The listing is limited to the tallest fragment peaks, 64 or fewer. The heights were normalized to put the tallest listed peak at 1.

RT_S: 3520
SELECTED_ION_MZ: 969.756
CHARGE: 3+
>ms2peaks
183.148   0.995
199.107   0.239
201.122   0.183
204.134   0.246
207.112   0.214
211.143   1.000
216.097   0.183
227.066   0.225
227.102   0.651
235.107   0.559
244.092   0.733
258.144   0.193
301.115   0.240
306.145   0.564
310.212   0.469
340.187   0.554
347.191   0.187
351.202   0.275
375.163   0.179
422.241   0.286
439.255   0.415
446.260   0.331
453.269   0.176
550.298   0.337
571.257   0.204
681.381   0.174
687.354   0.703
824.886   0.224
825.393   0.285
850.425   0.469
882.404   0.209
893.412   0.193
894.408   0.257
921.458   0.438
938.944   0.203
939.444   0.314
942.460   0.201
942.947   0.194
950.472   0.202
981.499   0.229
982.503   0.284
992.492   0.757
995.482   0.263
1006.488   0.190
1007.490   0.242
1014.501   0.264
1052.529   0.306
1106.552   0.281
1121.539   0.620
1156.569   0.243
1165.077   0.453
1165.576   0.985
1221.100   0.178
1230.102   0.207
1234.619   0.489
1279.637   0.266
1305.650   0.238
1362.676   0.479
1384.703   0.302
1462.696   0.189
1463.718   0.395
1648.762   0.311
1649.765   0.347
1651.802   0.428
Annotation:
mz,ion
204.134,y2
351.202,y3
422.241,y4
550.298,y5
687.354,y6
850.425,y7
921.458,y8
992.492,y9
1121.539,y10
1234.619,y11
1305.650,y12
1362.676,y13
1463.718,y14
1651.802,y16
950.472,y18²⁺
244.092,b2
301.115,b3
227.066,b2-NH3
216.097,a2
Assignment: DQGGC[+57.0215]GSC[+57.0215]WTFSTTGALEAAYHQAFGK (prob. 99%)
Modified residues: carbamidomethylation on C5 and carbamidomethylation on C8
Cleavages seen: 17 of 26
Observed mass: 2906.246 Da
Residues whose order the peaks leave open: D1-Q2, G4-W9, T10-F11, S12-T13, G26-K27
Probably mixed in: YAAISQDSGLVPIVEPEILLDGEHDIDRTYDVAEK, charge 4, m/z 968.49; its peaks: b2 235.107, b3 306.145, y3 347.191, y4 446.260, y7 825.393, y8 981.499, b10 1006.488

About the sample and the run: The material is from Arabidopsis thaliana. The sample: material: whole seedlings; time: 11 days old. The protease here was trypsin. How were the spectra acquired? On Orbitrap Fusion Lumos, using HCD.